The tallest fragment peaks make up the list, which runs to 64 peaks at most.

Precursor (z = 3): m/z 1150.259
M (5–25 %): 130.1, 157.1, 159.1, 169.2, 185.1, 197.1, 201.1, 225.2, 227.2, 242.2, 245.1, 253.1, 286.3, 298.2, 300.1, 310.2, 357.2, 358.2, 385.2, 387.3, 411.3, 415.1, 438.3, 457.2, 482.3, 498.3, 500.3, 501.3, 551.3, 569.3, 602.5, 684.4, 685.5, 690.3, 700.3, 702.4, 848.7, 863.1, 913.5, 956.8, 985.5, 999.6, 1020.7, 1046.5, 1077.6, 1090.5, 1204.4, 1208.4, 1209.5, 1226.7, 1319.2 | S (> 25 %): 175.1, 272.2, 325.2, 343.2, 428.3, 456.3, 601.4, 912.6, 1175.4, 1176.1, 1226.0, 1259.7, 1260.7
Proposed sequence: ALTGLLDEWTPVIAGSELGEHPYSPITPESIR
Estimated confidence: firm
Next best: none
PTMs: none | Molecular formula: C156H242N38O50 | Intensity explained: 56% | Cleavages seen: 16 of 31 | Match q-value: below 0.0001 | Measured neutral mass: 3447.755 Da | Order not shown by the fragments: A1-L2, W9-T10, P11-I13, A14-G15, S16-E17, L18-H21, P22-S24, P25-I26, P28-I31
Assigned peaks:
- 1175.4: y22++
- 1259.7: y11
- 1260.7: y11 13C
- 1226.0: y23++ or b23++
- 175.1: y1
- 456.3: b5
- 601.4: y5
- 912.6: y8
- 428.3: a5
- 325.2: b4-H2O
- 343.2: b4
- 999.6: y9 or b9
- 1319.2: y24++
- 438.3: b5-H2O
- 702.4: y6
- 159.1: Imm-W
- 1020.7: y19++
- 185.1: b2
- 569.3: b6
- 157.1: a2 or y1-H2O
- 357.2: y3-H2O
- 286.3: b3
- 684.4: b7
- 913.5: y8 13C
- 602.5: y5 13C
- 848.7: y15++
- 500.3: y9++ or b9++
- 956.8: y17++

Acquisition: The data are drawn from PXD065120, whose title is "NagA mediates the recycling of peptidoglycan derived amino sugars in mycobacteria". Taxon: Mycolicibacterium smegmatis. Sample details: material: whole cells; medium: Middlebrook 7H9; time: mid-exponential phase (OD600 0.8); genotype: wild type. Enzymatic digestion was performed using trypsin. The experiment used Orbitrap Fusion as its mass spectrometer. Fragment m/z values are accurate only to about 0.5.